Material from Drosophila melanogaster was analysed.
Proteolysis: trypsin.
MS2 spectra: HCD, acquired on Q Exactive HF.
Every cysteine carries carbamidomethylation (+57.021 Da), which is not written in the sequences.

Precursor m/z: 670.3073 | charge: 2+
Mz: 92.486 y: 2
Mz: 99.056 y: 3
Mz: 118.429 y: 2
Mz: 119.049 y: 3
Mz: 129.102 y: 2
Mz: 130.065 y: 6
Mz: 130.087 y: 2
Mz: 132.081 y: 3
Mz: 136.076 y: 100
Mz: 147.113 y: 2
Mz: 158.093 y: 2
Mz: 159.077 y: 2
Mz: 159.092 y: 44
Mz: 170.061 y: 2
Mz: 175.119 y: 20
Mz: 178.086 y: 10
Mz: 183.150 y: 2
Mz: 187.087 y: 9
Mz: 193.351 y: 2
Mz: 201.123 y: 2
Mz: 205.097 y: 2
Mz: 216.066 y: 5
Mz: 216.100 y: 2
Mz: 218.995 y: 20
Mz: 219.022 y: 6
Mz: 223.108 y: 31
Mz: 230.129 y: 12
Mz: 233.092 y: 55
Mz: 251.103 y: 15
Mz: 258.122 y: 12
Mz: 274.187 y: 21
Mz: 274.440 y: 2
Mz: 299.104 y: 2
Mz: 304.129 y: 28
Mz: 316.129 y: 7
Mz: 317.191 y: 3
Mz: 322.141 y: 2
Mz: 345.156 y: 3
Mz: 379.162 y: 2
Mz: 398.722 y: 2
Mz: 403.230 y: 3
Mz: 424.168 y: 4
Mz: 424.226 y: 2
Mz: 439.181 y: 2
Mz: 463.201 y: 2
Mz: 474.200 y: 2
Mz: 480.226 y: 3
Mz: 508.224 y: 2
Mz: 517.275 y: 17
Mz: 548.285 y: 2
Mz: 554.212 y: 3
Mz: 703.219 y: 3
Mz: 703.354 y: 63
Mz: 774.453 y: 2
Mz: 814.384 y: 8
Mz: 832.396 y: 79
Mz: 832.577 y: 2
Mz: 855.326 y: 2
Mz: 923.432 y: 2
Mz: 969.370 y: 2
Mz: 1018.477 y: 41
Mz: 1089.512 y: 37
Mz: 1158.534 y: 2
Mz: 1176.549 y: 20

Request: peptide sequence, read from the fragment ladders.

For precursor m/z 670.3073 and charge 2+: neutral mass 1338.600 Da.

From the C-terminus, the y series, with water plus one proton (19.018) as its origin:
y1 175.119: +156.101 = R
y2 274.187: +99.068 = V
y3 403.230: +129.043 = E
y4 517.275: +114.045 = N
y5 703.354: +186.079 = W
y6 832.396: +129.042 = E
y7 1018.477: +186.081 = W
y8 1089.512: +71.035 = A
y9 1176.549: +87.037 = S
The whole peptide (MH+) lies 163.06 above the last y ion, matching Y

Stepping through the b ions from the N-terminus, beginning from a proton (1.007):
b2 251.103: +250.096 = a gap, perhaps S + Y
b3 322.141: +71.038 = A
b4 508.224: +186.083 = W

The matched peptide reads YSAWEWNEVR and has a calculated mass of 1338.599 Da.

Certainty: high
Interpreted peaks:
imm. Y	136.076
y1-NH3	158.093
internal SA	159.077
imm. W	159.092
y1	175.119
a2	223.108
internal AW-CO	230.129
b2-H2O	233.092
b2	251.103
internal AW	258.122
y2	274.187
b3-H2O	304.129
internal WE	316.129
b3	322.141
internal SAW	345.156
y3	403.230
internal SAWE	474.200
a4	480.226
b4	508.224
y4	517.275
y5	703.354
y6-H2O	814.384
y6	832.396
y7	1018.477
y8	1089.512
y9-H2O	1158.534
y9	1176.549